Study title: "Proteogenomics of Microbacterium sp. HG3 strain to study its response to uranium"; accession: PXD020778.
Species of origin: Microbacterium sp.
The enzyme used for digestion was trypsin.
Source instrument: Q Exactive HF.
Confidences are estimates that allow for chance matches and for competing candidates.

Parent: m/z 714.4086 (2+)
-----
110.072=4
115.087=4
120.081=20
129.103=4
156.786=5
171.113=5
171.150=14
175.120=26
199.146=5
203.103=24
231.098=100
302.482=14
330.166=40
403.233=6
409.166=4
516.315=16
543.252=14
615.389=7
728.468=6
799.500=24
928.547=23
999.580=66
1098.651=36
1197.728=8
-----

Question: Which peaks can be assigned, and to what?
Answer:
175.120  y1
403.233  y3
516.315  y4
615.389  y5
728.468  y6
799.500  y7
928.547  y8
999.580  y9
1098.651  y10
1197.728  y11
231.098  b2
330.166  b3
203.103  a2
171.113  VA internal
171.150  VV-CO internal
199.146  VV internal

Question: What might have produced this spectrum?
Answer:
- TEVVAEALVLLDR [confident]

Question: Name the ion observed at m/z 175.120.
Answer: m/z 175.120 is identified as y1, representing the last residue (R), charge 1+.

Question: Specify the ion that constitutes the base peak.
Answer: m/z 231.098 corresponds to b2, i.e. the first 2 residues (TE), charge 1+.

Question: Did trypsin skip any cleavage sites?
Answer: Missed sites: 0.

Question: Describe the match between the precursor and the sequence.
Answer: The mass error is -0.3 ppm, as the calculated m/z is 714.4088.